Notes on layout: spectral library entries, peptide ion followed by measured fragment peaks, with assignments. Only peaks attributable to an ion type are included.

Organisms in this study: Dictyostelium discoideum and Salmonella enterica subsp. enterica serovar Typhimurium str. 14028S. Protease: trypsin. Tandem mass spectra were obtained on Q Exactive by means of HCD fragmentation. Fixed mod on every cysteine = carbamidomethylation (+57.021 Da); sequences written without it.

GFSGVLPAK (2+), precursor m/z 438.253
120.080 (78) immonium F,
129.102 (16) y1-H2O,
130.086 (8) y1-NH3,
147.112 (20) y1,
169.096 (5) internal PA,
177.101 (100) a2,
201.122 (12) y2-NH3,
205.096 (19) b2,
218.149 (8) y2,
226.117 (4) internal SGV-H2O,
244.128 (13) internal SGV,
297.191 (6) y3-H2O,
315.201 (82) y3,
331.138 (3) b4-H2O,
428.285 (20) y4,
527.354 (4) y5,
543.287 (3) b6-H2O,
584.375 (14) y6,
671.405 (41) y7
Certainty: near certain

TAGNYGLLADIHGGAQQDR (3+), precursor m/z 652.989
101.071 (16) immonium Q,
110.071 (23) immonium H,
136.075 (30) immonium Y,
145.096 (100) a2,
172.071 (10) internal GN,
173.092 (55) b2,
175.119 (25) y1,
230.113 (16) b3,
284.194 (11) internal GLL,
344.154 (11) b4,
434.703 (44) y8 2+,
491.243 (13) y9 2+,
548.754 (14) y10 2+,
584.276 (28) y11 2+,
640.819 (40) y12 2+,
674.313 (14) y6,
725.870 (53) y14 2+,
731.340 (75) y7,
807.401 (16) y15 2+,
868.397 (59) y8,
884.418 (10) y17-NH3 2+,
892.928 (14) y17 2+,
893.437 (20) y17 2+ M+1,
981.478 (20) y9,
1096.512 (24) y10,
1167.549 (28) y11
Certainty: near certain

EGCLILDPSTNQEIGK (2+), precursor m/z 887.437
129.102 (12) y1-H2O,
133.042 (13) immonium C(cam),
147.112 (11) y1,
204.133 (16) y2,
216.097 (5) internal TN,
274.121 (6) internal CL,
317.214 (8) y3,
329.090 (51) b3-H2O,
331.144 (8) internal GCL,
347.100 (48) b3,
432.188 (10) a4,
442.174 (21) b4-H2O,
460.183 (29) b4,
545.272 (12) a5,
555.256 (10) b5-H2O,
573.265 (12) b5,
657.278 (9) internal PSTNQE,
973.491 (100) y9,
1088.512 (31) y10,
1201.600 (39) y11,
1314.686 (14) y12
Certainty: near certain

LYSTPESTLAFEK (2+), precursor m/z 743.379
120.080 (15) immonium F,
129.102 (20) y1-H2O,
136.075 (100) immonium Y,
147.112 (22) y1,
249.159 (93) a2,
277.153 (45) b2,
346.174 (20) b3-H2O,
364.189 (13) b3,
494.256 (16) y4,
511.260 (32) y9 2+,
795.419 (14) y7,
1021.515 (80) y9,
1045.512 (13) b10-H2O,
1209.597 (40) y11
Certainty: near certain

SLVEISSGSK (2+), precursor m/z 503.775
129.102 (21) y1-H2O,
130.086 (11) y1-NH3,
147.112 (31) y1,
173.128 (100) a2,
201.123 (67) b2,
291.167 (7) y3,
378.198 (10) y4,
465.228 (22) y5,
578.313 (32) y6,
689.342 (7) y7-H2O,
707.355 (47) y7,
806.422 (50) y8
Certainty: near certain